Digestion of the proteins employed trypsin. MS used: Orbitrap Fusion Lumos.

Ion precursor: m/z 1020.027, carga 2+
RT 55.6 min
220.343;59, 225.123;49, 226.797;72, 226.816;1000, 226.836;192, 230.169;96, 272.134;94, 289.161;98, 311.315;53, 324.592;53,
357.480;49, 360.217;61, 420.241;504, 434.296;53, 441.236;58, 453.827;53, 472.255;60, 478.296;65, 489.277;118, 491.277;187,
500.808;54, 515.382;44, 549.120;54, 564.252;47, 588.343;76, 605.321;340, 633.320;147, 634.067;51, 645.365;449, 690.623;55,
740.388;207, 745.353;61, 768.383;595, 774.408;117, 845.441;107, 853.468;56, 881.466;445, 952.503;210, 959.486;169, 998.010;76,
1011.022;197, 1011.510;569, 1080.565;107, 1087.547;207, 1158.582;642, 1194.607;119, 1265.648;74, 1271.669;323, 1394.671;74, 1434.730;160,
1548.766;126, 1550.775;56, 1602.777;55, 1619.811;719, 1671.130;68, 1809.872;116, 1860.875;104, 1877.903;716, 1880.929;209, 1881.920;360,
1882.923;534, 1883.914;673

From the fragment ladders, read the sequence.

Precursor (2+) at m/z 1020.027: neutral mass 2038.039 Da.

The y series is read from the C-terminus and starts from water plus a proton (19.018):
y2 289.161: +270.143 = a gap (could be N + R, in either order)
y4 489.277: +200.116 = a gap (could be L/I + S, or T + V, in either order)
y5 588.343: +99.066 = V
y6 645.365: +57.022 = G
y7 774.408: +129.043 = E
y8 845.441: +71.033 = A
y9 959.486: +114.045 = N
y10 1087.547: +128.061 = Q
y11 1158.582: +71.035 = A
y12 1271.669: +113.087 = L/I
y13 1434.730: +163.061 = Y
y14 1548.766: +114.036 = N
y15 1619.811: +71.045 = A
Beyond the last y ion, up to the whole peptide (MH+): 419.24 = D with the terminal +304.21

With a proton (1.007) as the starting point, the b ladder from the N-terminus reads:
b1 420.241: +419.234 = D with the terminal +304.21
b2 491.277: +71.036 = A
b3 605.321: +114.044 = N
b4 768.383: +163.062 = Y
b5 881.466: +113.083 = L/I
b6 952.503: +71.037 = A
b7 1080.565: +128.062 = Q
b8 1194.607: +114.042 = N
b9 1265.648: +71.041 = A
b10 1394.671: +129.023 = E
b? 1550.775: +156.104 = a gap (could be R, or G + V, in either order)

Together the steps give (tmtpro)-DANYLAQNAEGV(200.116 Da)(270.143 Da), with each open stretch written as its mass. L is written for L/I.

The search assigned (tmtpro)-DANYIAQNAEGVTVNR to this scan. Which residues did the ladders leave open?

200.116 = TV (calculated 200.116)
270.143 = NR (calculated 270.144)
Its calculated mass is 2038.040 Da, and the precursor gives 2038.039.

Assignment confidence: confident, 99%
Peak annotations: y15 = 1619.811; y11 = 1158.582; b4 = 768.383; prec-NH3++ = 1011.510; b1 = 420.241; y6 = 645.365; b5 = 881.466; b3 = 605.321; y12 = 1271.669; b6 = 952.503; a4 = 740.388; y10 = 1087.547; prec-H2O++ = 1011.022; b2 = 491.277; y9 = 959.486; y13 = 1434.730; y14 = 1548.766; b8 = 1194.607; y4 = 489.277; y7 = 774.408; y8 = 845.441; b7 = 1080.565; y2 = 289.161; y2-NH3 = 272.134; y5 = 588.343; b10 = 1394.671; b9 = 1265.648; y4-NH3 = 472.255; a5 = 853.468; b12 = 1550.775; y15-NH3 = 1602.777